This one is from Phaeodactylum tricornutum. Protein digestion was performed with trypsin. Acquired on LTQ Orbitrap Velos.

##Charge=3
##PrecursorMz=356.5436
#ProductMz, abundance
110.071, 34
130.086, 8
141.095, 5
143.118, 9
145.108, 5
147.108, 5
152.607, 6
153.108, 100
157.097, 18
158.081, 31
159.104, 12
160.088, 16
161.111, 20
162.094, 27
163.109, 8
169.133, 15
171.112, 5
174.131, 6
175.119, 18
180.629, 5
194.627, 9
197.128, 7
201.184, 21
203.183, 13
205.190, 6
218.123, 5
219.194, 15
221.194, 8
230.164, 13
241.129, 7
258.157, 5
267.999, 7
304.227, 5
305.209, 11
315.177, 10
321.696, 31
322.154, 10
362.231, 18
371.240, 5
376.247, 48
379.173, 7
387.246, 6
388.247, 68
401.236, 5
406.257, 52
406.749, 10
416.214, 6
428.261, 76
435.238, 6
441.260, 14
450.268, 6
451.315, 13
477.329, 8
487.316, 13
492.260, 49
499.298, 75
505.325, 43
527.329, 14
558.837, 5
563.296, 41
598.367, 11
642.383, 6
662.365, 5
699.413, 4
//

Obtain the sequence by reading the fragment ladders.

The neutral mass of the precursor (m/z 356.5436, 3+) is 1066.609 Da.

y series | from C-terminus | start H2O + H+ (19.018):
y1 175.119: +156.101 = R
y2 322.154: +147.035 = M(+15.99)
y3 435.238: +113.084 = L/I
y4 492.260: +57.022 = G
y5 563.296: +71.036 = A
y6 662.365: +99.069 = V
Between the last y ion and the whole peptide (MH+): 405.25 = T with the terminal +304.21

b ions: N-terminus first, starting mass one proton (1.007):
b1 406.257: +405.250 = T with the terminal +304.21
b2 505.325: +99.068 = V

The matching sequence is (itraq8)-TVAGLM(ox)R, which has a calculated mass of 1066.611 Da. Note that the steps do not separate L from I.

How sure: very strong
Labelled peaks: 175.119: y(1)+, 322.154: y(2)+, 435.238: y(3)+, 218.123: y(3)++, 492.260: y(4)+, 563.296: y(5)+, 662.365: y(6)+, 406.257: b(1)+, 505.325: b(2)+, 258.157: y(2)-CH4SO+, 371.240: y(3)-CH4SO+, 428.261: y(4)-CH4SO+, 499.298: y(5)-CH4SO+, 598.367: y(6)-CH4SO+, 487.316: b(2)-H2O+, 477.329: a(2)+